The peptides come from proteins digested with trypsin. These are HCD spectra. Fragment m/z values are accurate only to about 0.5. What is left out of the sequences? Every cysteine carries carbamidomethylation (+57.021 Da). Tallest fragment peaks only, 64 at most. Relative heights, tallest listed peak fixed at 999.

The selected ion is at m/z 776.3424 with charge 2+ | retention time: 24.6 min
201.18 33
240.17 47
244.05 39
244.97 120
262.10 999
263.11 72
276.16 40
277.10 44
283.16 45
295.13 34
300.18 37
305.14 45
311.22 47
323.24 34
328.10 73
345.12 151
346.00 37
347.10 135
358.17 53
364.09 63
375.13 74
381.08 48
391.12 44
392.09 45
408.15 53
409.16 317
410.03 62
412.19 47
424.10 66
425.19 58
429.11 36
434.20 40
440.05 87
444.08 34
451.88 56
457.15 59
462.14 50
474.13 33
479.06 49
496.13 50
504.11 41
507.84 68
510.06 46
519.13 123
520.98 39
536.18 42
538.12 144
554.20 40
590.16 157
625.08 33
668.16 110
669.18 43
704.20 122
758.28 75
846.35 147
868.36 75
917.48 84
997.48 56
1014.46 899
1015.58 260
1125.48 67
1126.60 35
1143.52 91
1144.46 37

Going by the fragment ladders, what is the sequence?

The precursor at m/z 776.3424, charge 2+, has a neutral mass of 1550.670 Da.

y series (read from the C-terminus; start 19.018, water plus a proton):
y2 276.16: +257.14 = maybe A + W, or C(+57.02) + P, or E + K/Q, or R + T; order not shown
y3 347.10: +70.94 = A
y4 462.14: +115.04 = D
y5 519.13: +56.99 = G
y6 590.16: +71.03 = A
y7 704.20: +114.04 = N
y9 846.35: +142.15 = a gap consistent with A + A
y10 917.48: +71.13 = A
y11 1014.46: +96.98 = P
y12 1143.52: +129.06 = E
From the last y ion to the intact peptide (MH+): 408.16 = a gap that this step does not resolve

b series, read from the N-terminus, beginning at a proton (1.007):
b2 262.10: +261.09 = maybe C(+57.02) + T, or F + N, or M(+15.99) + N; order not shown
b3 409.16: +147.06 = F
b4 538.12: +128.96 = E

Result: (261.09 Da)FEPA(142.15 Da)NAGDA(257.14 Da), incomplete where a mass is shown.

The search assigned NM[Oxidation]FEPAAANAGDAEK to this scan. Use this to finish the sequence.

Gap 261.09 -> NM[Oxidation] (261.078)
Gap 142.15 -> AA (142.074)
Gap 257.14 -> EK (257.138)
The peptide's calculated mass is 1550.667 Da.

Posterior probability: 99%
Peaks accounted for:
  262.10 b2
  1014.46 y11
  409.16 b3
  1015.58 y11 isotope
  590.16 y6
  846.35 y9
  538.12 b4
  347.10 y3
  519.13 y5
  704.20 y7
  244.97 b2-NH3
  1143.52 y12
  917.48 y10
  758.28 y8-NH3
  507.84 y11++
  1125.48 y12-H2O
  410.03 b3 isotope
  997.48 y11-NH3
  462.14 y4
  381.08 a3
  510.06 a4
  392.09 b3-NH3
  391.12 b3-H2O
  276.16 y2
  244.05 b2-H2O
  1144.46 y12 isotope
  1126.60 y12-H2O isotope
  444.08 y4-H2O